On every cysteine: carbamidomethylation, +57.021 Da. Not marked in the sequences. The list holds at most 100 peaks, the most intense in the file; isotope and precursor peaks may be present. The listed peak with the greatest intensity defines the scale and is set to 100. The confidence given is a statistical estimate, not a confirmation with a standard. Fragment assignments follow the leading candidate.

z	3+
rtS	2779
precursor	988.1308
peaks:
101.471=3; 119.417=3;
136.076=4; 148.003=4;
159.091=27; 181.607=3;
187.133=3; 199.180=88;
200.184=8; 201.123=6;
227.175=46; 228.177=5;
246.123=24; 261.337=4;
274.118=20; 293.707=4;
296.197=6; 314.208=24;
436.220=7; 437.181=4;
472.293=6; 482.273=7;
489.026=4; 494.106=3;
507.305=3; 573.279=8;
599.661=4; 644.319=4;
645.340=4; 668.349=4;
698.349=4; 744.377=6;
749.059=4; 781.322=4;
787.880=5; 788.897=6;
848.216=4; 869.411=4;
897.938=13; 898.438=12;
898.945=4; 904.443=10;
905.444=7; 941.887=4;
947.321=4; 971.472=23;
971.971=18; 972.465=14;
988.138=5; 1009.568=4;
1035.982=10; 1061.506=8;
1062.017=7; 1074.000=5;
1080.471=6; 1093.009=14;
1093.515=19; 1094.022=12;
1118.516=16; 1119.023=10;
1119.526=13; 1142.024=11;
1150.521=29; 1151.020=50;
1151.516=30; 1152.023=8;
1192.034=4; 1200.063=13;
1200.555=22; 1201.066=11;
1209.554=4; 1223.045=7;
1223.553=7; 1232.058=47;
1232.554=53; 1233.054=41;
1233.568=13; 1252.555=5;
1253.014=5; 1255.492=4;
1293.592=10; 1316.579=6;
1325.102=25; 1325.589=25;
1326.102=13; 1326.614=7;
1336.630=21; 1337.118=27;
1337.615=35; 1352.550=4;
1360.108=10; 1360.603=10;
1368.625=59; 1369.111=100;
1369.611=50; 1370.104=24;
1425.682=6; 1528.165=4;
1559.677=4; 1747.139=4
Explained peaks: 136.076 (imm Y) | 159.091 (imm W) | 199.180 (a2+) | 200.184 (a2+ iso1) | 201.123 (internal IS) | 227.175 (b2+) | 228.177 (b2+ iso1) | 246.123 (internal SW-CO) | 274.118 (internal SW) | 296.197 (b3-H2O+) | 314.208 (b3+) | 436.220 (y4+) | 437.181 (internal SWY) | 482.273 (b4-H2O+) | 573.279 (y5+) | 644.319 (y6+) | 645.340 (b5-H2O+) | 744.377 (y13++) | 787.880 (y14++) | 869.411 (y15++) | 897.938 (y16++) | 898.438 (y16++ iso1) | 898.945 (y16++ iso2) | 904.443 (y8+) | 905.444 (y8+ iso1) | 971.472 (y17++) | 971.971 (y17++ iso1) | 972.465 (y17++ iso2) | 988.138 (p+++) | 1035.982 (y18++) | 1093.009 (y19++) | 1093.515 (y19++ iso1) | 1094.022 (y19++ iso2) | 1118.516 (y10+) | 1119.526 (y10+ iso1) | 1142.024 (y20-NH3++) | 1150.521 (y20++) | 1151.020 (b19-H2O++) | 1151.516 (b19-H2O++ iso1) | 1152.023 (b19-H2O++ iso2) | 1200.063 (y21-CH4SO++) | 1200.555 (y11-NH3+) | 1223.045 (y21-H2O++) | 1223.553 (y21-H2O++ iso1) | 1232.058 (y21++) | 1232.554 (y21++ iso1) | 1233.054 (y21++ iso2) | 1316.579 (y22-NH3++) | 1325.102 (y22++) | 1360.108 (y23-NH3++) | 1360.603 (y23-NH3++ iso1) | 1368.625 (y23++)
Candidate sequences: {"LISWYDNEFGYSNRVVDLM[Oxidation]AHMASK": 0.99}
Mods: oxidation on M19
Molecular formula: C132H196N34O40S2
Calculated monoisotopic mass: 2961.3789 Da
Bond coverage: 16 of 24
Taxon: Homo sapiens
Neutral mass: 2961.371 Da
Order not shown by the fragments: N13-V15, V16-D17, L18-M19, M22-K25

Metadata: Species: Homo sapiens. Digested with trypsin. Fragmented by HCD.